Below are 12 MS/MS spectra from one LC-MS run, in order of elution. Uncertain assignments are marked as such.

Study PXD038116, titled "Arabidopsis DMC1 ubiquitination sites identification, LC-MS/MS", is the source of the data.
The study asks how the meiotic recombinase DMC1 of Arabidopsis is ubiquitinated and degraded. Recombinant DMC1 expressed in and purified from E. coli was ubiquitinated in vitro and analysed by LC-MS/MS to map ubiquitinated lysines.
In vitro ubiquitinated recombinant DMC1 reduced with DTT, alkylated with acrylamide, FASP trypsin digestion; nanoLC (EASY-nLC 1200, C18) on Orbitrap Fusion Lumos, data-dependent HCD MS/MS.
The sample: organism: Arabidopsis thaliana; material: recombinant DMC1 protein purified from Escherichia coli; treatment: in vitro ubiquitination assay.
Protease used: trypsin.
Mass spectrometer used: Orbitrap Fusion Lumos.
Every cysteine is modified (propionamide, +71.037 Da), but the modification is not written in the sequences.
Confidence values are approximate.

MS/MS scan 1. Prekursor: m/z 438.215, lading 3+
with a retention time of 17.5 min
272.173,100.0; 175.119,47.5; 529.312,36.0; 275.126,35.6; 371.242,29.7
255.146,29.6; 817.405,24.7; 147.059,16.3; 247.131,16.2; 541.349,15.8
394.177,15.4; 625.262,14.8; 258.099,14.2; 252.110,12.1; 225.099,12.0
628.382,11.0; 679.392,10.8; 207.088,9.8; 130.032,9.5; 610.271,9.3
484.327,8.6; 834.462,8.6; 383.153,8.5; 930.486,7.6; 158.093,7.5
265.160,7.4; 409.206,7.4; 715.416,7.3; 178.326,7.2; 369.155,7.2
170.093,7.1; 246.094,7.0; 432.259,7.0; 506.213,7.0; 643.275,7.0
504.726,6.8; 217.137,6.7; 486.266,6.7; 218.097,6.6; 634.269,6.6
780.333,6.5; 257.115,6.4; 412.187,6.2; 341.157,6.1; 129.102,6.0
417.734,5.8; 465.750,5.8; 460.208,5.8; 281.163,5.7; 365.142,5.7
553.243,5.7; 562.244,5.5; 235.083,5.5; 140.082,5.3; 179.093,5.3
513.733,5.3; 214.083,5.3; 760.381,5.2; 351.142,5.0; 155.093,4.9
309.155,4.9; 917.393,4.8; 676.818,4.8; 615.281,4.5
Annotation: [(175.119, "y1"), (529.312, "y4"), (817.405, "y7"), (252.110, "b2"), (383.153, "b3"), (930.486, "y8"), (158.093, "y1-NH3"), (265.160, "y4++"), (409.206, "y7++"), (432.259, "y3"), (465.750, "y8++"), (365.142, "b3-H2O"), (235.083, "b2-NH3"), (760.381, "y6")]
Suggested sequence: HNMLGGCPKER (prob. 0.99)
Molecular formula: C53H89N19O16S2

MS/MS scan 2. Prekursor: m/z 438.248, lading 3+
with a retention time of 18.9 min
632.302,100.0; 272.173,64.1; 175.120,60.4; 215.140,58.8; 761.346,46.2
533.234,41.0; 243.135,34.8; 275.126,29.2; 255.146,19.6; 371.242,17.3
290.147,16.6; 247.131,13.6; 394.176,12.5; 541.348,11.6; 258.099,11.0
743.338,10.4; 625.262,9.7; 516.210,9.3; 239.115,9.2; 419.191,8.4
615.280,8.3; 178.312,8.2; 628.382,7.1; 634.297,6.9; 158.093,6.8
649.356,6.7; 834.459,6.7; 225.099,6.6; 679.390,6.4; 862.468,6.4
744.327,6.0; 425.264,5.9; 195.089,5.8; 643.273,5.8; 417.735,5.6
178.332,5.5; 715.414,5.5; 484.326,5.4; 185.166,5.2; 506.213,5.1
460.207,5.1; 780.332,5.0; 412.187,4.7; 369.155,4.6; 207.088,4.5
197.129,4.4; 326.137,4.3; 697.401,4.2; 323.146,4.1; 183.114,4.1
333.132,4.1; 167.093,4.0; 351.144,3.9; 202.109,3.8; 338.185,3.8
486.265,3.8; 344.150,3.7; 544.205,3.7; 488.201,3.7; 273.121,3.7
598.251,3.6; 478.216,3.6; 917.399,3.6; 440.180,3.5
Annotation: [(175.120, "y1"), (239.115, "b2"), (158.093, "y1-NH3"), (649.356, "y5"), (862.468, "y7"), (425.264, "y3"), (338.185, "b3")]
Suggested sequence: THVINVSHHLR (prob. 0.90)
Molecular formula: C57H93N21O15

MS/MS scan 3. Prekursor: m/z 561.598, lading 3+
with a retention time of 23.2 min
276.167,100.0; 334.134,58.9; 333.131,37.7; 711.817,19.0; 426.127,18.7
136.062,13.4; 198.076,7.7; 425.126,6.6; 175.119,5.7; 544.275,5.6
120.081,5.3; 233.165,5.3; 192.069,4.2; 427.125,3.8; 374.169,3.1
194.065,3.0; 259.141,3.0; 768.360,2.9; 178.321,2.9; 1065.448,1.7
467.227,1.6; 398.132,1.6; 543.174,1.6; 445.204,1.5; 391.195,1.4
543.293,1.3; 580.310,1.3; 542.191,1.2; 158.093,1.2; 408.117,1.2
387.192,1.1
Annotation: [(276.167, "y2"), (711.817, "y12++"), (175.119, "y1"), (120.081, "immonium F"), (233.165, "a2"), (259.141, "y2-NH3"), (768.360, "y13++"), (1065.448, "y9"), (158.093, "y1-NH3")]
Suggested sequence: FISNRPCASCEGTR (prob. 0.90)
Molecular formula: C68H111N23O23S2

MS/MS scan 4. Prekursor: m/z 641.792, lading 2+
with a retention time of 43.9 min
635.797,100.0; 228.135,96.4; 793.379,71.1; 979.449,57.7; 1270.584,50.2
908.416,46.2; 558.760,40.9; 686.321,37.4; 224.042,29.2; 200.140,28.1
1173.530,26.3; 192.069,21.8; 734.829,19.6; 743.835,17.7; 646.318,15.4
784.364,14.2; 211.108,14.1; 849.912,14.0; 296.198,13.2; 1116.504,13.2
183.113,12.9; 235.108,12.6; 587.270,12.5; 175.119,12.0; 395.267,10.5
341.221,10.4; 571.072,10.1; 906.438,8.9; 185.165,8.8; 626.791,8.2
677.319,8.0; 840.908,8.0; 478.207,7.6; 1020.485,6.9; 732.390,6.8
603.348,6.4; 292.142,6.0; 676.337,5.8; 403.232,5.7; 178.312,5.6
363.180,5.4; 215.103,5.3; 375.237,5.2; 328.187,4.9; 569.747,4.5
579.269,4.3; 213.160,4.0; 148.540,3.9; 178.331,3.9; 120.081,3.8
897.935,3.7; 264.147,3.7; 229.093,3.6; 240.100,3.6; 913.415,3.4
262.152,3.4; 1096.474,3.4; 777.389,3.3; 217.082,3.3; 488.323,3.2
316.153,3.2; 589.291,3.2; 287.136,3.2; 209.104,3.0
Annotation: [(235.108, "a2"), (175.119, "y1"), (906.438, "y7"), (1020.485, "y8"), (732.390, "y6"), (603.348, "y5"), (375.237, "y3"), (120.081, "immonium F"), (262.152, "y2"), (488.323, "y4")]
Suggested sequence: DFNCEDIISR (prob. 0.90)
Molecular formula: C53H83N15O20S

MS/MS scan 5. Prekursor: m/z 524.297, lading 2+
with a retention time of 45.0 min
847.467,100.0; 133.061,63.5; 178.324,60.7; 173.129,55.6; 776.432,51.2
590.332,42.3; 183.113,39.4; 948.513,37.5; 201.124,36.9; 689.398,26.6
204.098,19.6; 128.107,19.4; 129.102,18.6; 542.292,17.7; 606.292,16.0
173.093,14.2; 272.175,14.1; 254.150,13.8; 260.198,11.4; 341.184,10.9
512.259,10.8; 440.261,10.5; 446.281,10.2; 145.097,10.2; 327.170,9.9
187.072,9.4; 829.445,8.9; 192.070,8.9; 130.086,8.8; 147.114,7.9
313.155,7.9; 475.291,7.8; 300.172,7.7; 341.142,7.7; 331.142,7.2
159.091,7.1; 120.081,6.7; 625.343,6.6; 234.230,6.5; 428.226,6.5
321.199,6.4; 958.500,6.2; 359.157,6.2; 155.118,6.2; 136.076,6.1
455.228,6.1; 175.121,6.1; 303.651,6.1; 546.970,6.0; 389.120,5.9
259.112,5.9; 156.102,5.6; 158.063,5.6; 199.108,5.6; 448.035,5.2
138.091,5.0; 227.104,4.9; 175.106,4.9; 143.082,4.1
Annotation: [(847.467, "y8"), (173.129, "a2"), (776.432, "y7"), (590.332, "y5"), (183.113, "b2-H2O"), (948.513, "y9"), (201.124, "b2"), (689.398, "y6"), (129.102, "y1-H2O"), (173.093, "int TA"), (272.175, "int WI-CO"), (254.150, "b3-H2O"), (260.198, "y2"), (341.184, "b4-H2O"), (446.281, "y3"), (145.097, "int TA-CO"), (130.086, "y1-NH3"), (147.114, "y1"), (300.172, "int WI"), (331.142, "int GSW"), (159.091, "immonium W")]
Suggested sequence: VTASVGSWIK (prob. 0.99)
Molecular formula: C48H78N12O14

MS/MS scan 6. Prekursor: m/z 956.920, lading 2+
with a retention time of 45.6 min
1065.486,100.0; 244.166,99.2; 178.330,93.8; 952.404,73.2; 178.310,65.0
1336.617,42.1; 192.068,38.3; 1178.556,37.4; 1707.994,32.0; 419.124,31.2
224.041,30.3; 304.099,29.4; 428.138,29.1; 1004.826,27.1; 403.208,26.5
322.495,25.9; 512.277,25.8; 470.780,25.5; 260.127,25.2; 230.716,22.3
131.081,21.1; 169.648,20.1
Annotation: [(1065.486, "y8"), (244.166, "y2"), (952.404, "y7"), (1336.617, "y11"), (1178.556, "y9"), (419.124, "int MGDD"), (131.081, "a2")]
Suggested sequence: SAMGDDGTILCCSCVPK (prob. 0.90)
Molecular formula: C76H129N21O28S4

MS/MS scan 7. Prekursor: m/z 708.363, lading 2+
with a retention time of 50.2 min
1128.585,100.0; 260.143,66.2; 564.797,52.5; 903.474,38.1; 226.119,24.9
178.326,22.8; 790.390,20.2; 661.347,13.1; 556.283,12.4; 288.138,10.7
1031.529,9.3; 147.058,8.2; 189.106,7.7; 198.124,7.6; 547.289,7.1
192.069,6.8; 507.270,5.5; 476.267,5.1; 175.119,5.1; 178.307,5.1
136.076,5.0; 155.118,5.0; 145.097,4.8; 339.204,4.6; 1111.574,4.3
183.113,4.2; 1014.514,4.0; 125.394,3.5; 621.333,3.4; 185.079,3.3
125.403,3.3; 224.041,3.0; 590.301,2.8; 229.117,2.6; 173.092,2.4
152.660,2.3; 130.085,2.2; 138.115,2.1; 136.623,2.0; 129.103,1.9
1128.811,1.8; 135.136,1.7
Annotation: [(1128.585, "y10"), (260.143, "a2"), (564.797, "y10++"), (903.474, "y8"), (226.119, "int PQ"), (790.390, "y7"), (661.347, "y6"), (556.283, "y10-NH3++"), (288.138, "b2"), (1031.529, "y9"), (147.058, "a1"), (198.124, "int PQ-CO"), (507.270, "y9-H2O++"), (476.267, "y4"), (175.119, "y1"), (339.204, "int LPQ"), (1014.514, "y9-NH3"), (621.333, "y11++")]
Suggested sequence: CLPQLENAGMLR (prob. 0.99)
Molecular formula: C59H102N18O18S2

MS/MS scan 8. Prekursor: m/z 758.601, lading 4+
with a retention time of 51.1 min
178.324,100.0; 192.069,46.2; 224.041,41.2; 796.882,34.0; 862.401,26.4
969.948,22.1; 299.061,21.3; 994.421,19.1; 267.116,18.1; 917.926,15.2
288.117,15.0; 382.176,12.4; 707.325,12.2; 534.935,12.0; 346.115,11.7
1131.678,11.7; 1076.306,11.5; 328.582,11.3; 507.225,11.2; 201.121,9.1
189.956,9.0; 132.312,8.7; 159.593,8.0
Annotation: [(796.882, "y14++"), (862.401, "y15++"), (969.948, "y17++"), (267.116, "a2"), (917.926, "y16-NH3++"), (707.325, "b6"), (507.225, "y4"), (201.121, "y2-NH3")]
Suggested sequence: YMQGQVTADVSQMAEDQHLLAAHCDAK (prob. 0.60); else none of these (prob. 0.40)

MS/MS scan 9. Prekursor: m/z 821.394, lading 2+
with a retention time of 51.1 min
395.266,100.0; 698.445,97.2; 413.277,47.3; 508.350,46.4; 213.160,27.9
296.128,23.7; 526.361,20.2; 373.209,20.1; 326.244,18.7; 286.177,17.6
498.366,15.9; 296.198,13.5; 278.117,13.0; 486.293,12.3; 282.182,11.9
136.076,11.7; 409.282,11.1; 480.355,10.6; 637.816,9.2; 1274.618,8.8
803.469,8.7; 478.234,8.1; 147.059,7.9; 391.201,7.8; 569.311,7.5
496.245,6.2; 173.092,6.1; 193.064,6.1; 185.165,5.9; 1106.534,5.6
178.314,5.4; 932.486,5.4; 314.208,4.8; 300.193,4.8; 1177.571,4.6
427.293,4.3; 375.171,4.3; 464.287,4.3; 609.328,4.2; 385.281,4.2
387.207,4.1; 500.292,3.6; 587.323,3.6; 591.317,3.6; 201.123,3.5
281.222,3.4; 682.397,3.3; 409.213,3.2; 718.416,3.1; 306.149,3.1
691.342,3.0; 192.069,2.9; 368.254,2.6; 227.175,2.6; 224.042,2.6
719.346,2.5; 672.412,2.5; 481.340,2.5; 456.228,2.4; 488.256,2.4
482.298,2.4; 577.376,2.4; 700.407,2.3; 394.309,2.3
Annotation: [(136.076, "immonium Y"), (637.816, "y12++"), (1274.618, "y12"), (1106.534, "y10"), (932.486, "y9"), (1177.571, "y11"), (691.342, "y6"), (719.346, "y13++")]
Suggested sequence: GFYPACGALCAGIEK (prob. 0.90)
Molecular formula: C73H112N18O21S2

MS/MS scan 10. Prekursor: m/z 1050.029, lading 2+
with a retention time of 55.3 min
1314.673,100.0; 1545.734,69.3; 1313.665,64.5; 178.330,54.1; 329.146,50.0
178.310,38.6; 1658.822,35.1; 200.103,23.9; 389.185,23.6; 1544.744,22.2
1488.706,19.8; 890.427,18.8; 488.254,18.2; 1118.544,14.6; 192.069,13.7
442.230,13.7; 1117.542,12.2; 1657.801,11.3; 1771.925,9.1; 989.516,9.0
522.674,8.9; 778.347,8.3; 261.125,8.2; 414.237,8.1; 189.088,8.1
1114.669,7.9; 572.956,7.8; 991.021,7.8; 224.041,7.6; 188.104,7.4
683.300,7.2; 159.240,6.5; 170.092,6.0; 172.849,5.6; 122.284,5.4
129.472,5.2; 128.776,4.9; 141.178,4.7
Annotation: [(1314.673, "y12 iso1"), (1313.665, "y12"), (329.146, "b3"), (200.103, "b2"), (1544.744, "y14"), (890.427, "y8"), (1118.544, "y10 iso1"), (442.230, "b4"), (1117.542, "y10"), (1657.801, "y15"), (414.237, "a4")]
Suggested sequence: AQEILGCPVQVISGEEEAR (prob. 0.90)
Molecular formula: C88H147N25O32S

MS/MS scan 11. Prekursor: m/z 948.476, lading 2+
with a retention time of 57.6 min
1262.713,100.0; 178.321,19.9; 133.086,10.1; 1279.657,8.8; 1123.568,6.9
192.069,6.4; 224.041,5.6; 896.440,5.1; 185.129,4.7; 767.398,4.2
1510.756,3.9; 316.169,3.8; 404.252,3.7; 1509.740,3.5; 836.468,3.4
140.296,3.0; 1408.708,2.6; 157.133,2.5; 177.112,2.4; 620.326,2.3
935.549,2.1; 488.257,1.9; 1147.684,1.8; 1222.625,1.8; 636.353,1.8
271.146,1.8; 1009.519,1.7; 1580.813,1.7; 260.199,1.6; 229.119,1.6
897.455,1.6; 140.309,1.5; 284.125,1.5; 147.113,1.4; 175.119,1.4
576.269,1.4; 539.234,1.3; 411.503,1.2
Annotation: [(1279.657, "y12"), (1123.568, "y10"), (896.440, "y8"), (185.129, "b2"), (767.398, "y7"), (1510.756, "y14 iso1"), (316.169, "b3"), (404.252, "y4"), (1509.740, "y14"), (1408.708, "y13"), (157.133, "a2"), (620.326, "y6"), (488.257, "b5"), (1222.625, "y11"), (1009.519, "y9"), (260.199, "y2"), (147.113, "y1")]
Suggested sequence: ALMATEGVNIEFTDSGIK (prob. 0.99)
Molecular formula: C82H134N20O29S

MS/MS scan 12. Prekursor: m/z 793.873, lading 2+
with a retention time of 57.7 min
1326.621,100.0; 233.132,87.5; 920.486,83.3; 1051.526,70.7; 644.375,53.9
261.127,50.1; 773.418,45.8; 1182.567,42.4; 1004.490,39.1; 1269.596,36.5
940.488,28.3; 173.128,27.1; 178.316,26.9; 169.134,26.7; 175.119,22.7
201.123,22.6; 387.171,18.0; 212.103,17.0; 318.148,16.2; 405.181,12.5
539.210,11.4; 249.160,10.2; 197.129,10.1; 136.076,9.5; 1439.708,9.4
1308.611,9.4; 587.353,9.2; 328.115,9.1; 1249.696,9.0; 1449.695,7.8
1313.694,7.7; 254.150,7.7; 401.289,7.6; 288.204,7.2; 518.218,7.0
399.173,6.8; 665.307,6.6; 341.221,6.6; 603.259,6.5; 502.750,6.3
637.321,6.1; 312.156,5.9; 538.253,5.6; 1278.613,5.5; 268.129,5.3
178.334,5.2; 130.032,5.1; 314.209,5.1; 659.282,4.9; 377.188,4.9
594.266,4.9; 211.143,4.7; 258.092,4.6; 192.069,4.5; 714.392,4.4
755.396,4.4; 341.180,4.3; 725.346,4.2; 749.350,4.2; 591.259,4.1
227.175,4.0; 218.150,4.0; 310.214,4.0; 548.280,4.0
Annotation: [(1326.621, "y12"), (233.132, "a2"), (920.486, "y8"), (1051.526, "y9"), (644.375, "y6"), (261.127, "b2"), (773.418, "y7"), (1182.567, "y10"), (1269.596, "y11"), (175.119, "y1"), (387.171, "b4-H2O"), (318.148, "b3"), (405.181, "b4"), (197.129, "b2-CH4SO"), (1439.708, "y13"), (1308.611, "y12-H2O"), (587.353, "y5"), (254.150, "b3-CH4SO"), (401.289, "y3"), (288.204, "y2"), (377.188, "a4"), (341.180, "b4-CH4SO"), (227.175, "int II")]
Suggested sequence: M[+15.9949]LGSMMFEGGEIIR (prob. 0.99)
Molecular formula: C67H111N17O21S3